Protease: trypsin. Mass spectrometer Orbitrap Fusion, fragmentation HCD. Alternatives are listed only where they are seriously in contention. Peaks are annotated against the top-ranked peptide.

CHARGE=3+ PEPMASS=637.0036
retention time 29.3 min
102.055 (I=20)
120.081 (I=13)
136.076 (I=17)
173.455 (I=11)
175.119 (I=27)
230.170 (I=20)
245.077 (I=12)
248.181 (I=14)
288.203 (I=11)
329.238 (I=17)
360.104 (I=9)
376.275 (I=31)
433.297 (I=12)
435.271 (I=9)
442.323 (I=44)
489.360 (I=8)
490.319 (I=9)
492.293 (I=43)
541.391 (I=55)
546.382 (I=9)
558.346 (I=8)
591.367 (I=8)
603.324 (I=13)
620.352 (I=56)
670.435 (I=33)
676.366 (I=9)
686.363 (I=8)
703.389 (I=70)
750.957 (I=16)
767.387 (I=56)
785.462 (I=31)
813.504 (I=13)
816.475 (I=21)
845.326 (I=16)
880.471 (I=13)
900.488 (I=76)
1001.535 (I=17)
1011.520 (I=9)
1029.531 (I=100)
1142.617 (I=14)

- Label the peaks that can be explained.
  175.12 y_1; 288.20 y_2; 435.27 y_3; 492.29 y_4; 620.35 y_5; 767.39 y_6; 880.47 y_7; 329.24 b_1; 442.32 b_2; 541.39 b_3; 670.44 b_4; 785.46 b_5; 900.49 b_6; 1029.53 b_7; 1142.62 b_8; 603.32 y_5-17; 703.39 y_6-64; 816.48 y_7-64; 1011.52 b_7-18; 1001.54 a_7; 245.08 internal ED; 360.10 internal EDD; 102.06 imm. E; 120.08 imm. F; 230.17 intact tag

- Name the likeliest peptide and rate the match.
  (tmt)-VLVEDDEIM(ox)QGFIR, 99%

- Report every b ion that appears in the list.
  b1, b2, b3, b4, b5, b6, b7 and b8.

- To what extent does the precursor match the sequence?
  Error +1.3 ppm vs. calculated m/z 637.0028.